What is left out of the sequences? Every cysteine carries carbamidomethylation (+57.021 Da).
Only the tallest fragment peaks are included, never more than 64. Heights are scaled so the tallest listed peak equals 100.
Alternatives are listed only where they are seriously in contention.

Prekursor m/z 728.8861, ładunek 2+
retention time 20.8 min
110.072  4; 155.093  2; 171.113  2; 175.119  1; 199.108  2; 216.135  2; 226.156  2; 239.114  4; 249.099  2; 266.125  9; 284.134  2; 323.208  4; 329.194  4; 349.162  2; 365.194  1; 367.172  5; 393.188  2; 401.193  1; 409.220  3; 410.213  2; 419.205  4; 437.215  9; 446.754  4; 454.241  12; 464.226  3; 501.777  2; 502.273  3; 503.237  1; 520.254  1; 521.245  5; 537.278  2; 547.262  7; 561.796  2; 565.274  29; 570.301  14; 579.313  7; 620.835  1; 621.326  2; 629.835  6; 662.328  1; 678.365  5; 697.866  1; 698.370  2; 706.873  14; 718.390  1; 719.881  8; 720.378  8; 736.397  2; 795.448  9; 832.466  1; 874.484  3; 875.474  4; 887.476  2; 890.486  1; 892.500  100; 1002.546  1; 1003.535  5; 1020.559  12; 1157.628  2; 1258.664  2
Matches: {"TPTHQPPKPGSPGR": "99%"}
Mods: none
Elemental formula: C63H101N21O19
Theoretical neutral mass: 1455.7583 Da
Mass error: -0.4 ppm
Share of listed intensity explained: 84%
Bonds covered: 9 of 13
From protein: Coiled-coil domain-containing protein 97 (CCDC97, Q96F63)
Protein positions: 202-215
Order not shown by the fragments: P7-K8, P9-S11, P12-G13
Interpreted peaks:
110.072  4 <immonium H>; 155.093  2 <unassigned>; 171.113  2 <a2>; 175.119  1 <y1>; 199.108  2 <b2>; 216.135  2 <unassigned>; 226.156  2 <internal PK>; 239.114  4 <internal TH>; 249.099  2 <unassigned>; 266.125  9 <internal HQ>; 284.134  2 <unassigned>; 323.208  4 <internal PPK>; 329.194  4 <y3>; 349.162  2 <internal THQ-H2O>; 365.194  1 <unassigned>; 367.172  5 <internal THQ>; 393.188  2 <unassigned>; 401.193  1 <unassigned>; 409.220  3 <a4>; 410.213  2 <unassigned>; 419.205  4 <b4-H2O>; 437.215  9 <b4>; 446.754  4 <y9(2+)>; 454.241  12 <unassigned>; 464.226  3 <internal PTHQ>; 501.777  2 <y10-H2O(2+)>; 502.273  3 <y10-NH3(2+)>; 503.237  1 <unassigned>; 520.254  1 <unassigned>; 521.245  5 <unassigned>; 537.278  2 <a5>; 547.262  7 <b5-H2O>; 561.796  2 <unassigned>; 565.274  29 <b5>; 570.301  14 <y6>; 579.313  7 <y11(2+)>; 620.835  1 <y12-H2O(2+)>; 621.326  2 <y12-NH3(2+)>; 629.835  6 <y12(2+)>; 662.328  1 <b6>; 678.365  5 <y13(2+)>; 697.866  1 <unassigned>; 698.370  2 <unassigned>; 706.873  14 <unassigned>; 718.390  1 <unassigned>; 719.881  8 <parent-H2O(2+)>; 720.378  8 <parent-NH3(2+)>; 736.397  2 <unassigned>; 795.448  9 <y8>; 832.466  1 <unassigned>; 874.484  3 <y9-H2O>; 875.474  4 <y9-NH3>; 887.476  2 <b8>; 890.486  1 <unassigned>; 892.500  100 <y9>; 1002.546  1 <y10-H2O>; 1003.535  5 <y10-NH3>; 1020.559  12 <y10>; 1157.628  2 <y11>; 1258.664  2 <y12>

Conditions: The sample under study is from Homo sapiens. Digestion of the proteins employed trypsin. The technique used to fragment the peptides was HCD.